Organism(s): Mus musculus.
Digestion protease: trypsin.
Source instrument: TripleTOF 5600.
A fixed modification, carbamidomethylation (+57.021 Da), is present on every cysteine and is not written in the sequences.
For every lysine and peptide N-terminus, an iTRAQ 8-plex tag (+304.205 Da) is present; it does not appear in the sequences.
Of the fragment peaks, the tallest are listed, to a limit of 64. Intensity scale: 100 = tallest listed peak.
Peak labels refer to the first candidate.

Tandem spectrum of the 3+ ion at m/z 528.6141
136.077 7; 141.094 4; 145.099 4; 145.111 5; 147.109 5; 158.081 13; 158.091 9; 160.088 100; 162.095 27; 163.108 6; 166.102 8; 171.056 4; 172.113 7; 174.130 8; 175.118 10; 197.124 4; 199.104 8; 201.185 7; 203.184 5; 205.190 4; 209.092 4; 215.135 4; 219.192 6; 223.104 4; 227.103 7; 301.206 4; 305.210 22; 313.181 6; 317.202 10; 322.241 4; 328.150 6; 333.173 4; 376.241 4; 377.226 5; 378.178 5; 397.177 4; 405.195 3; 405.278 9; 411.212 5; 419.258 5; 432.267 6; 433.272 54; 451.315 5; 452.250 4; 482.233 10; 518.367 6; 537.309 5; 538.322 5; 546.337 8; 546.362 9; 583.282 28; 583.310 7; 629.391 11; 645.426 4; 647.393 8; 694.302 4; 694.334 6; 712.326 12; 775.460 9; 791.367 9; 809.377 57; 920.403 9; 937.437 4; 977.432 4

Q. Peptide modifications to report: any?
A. Negative.

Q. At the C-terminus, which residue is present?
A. Arginine, i.e. R.

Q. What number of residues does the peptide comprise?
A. Number of residues: 11.

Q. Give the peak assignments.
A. y1 +R = 175.118; y4 +SYG = 482.233; y5 +T = 583.282; y6 +E = 712.326; y7 +P = 809.377; y7++ = 405.195; y8 +Q = 937.437; b1 +Q = 433.272; b2 +L = 546.362; b3 +T = 647.393; b4 +Q = 775.460; y1-NH3 = 158.091; y3-NH3 = 378.178; y6-H2O = 694.302; y7-H2O = 791.367; y8-NH3 = 920.403; b3-H2O = 629.391; a1 = 405.278; a2 = 518.367; int(PE-H2O) = 209.092; int(PE) = 227.103; int(PET) = 328.150; imm Y = 136.077; cleaved tag = 305.210

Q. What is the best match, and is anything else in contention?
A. QLTQPETSYGR
Probability correct: 99%

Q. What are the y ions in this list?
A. y1, y4, y5, y6, y7 and y8.

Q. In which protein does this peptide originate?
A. Drebrin-like protein (Dbnl, Q62418), residues 297 to 307.